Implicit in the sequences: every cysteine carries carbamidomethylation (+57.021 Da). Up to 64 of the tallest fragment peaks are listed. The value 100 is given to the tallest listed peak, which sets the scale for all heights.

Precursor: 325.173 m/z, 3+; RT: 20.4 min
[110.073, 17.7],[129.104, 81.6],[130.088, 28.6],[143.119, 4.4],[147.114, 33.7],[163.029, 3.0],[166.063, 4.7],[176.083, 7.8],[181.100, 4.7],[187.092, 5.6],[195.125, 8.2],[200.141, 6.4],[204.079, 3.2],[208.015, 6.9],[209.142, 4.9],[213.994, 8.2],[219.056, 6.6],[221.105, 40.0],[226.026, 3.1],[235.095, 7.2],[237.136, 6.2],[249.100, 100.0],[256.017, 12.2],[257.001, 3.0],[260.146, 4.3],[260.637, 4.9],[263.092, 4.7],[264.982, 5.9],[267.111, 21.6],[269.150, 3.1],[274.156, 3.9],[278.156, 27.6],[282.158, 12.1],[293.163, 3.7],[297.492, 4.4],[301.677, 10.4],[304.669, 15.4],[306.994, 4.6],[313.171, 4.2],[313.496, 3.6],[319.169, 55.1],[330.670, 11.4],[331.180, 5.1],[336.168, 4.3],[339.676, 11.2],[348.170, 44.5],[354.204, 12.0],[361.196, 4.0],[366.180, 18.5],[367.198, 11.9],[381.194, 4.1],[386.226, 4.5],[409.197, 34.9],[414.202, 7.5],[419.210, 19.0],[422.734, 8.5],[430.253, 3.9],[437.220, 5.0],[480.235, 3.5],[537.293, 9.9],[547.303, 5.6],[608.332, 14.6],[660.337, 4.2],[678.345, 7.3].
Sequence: EHVAKMMK (99%)
Chemical formula: C41H72N12O11S2; Calculated mass: 972.4885 Da; Share of listed intensity explained: 76%; Backbone bonds with an ion: 7 of 7; Protein match: Stromal interaction molecule 2 (STIM2, Q9P246); Location: 243-250; Observed mass: 972.497 Da
Annotated peaks: 249.100: b2-H2O, 129.104: y1-H2O, 319.169: precursor-H2O(3+), 348.170: b3-H2O, 409.197: y3, 147.114: y1, 130.088: y1-NH3, 278.156: y2, 267.111: b2, 419.210: b4-H2O, 366.180: b3, 110.073: Imm-H, 304.669: y5(2+), 608.332: y5, 282.158: y7(3+), 354.204: y6(2+), 339.676: b6-H2O(2+), 537.293: y4, 422.734: y7(2+), 414.202: b7(2+), 678.345: b6-H2O, 235.095: int(MM-CO), 200.141: int(AK), 237.136: int(HV), 547.303: b5-H2O, 331.180: int(AKM), 437.220: b4, 260.637: y4-NH3(2+), 209.142: int(HV-CO), 263.092: int(MM), 260.146: y2-H2O, 430.253: int(VAKM), 274.156: b5-H2O(2+), 269.150: y4(2+)

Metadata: The sample was prepared from Homo sapiens. Proteins were proteolysed with trypsin. Acquired with HCD fragmentation.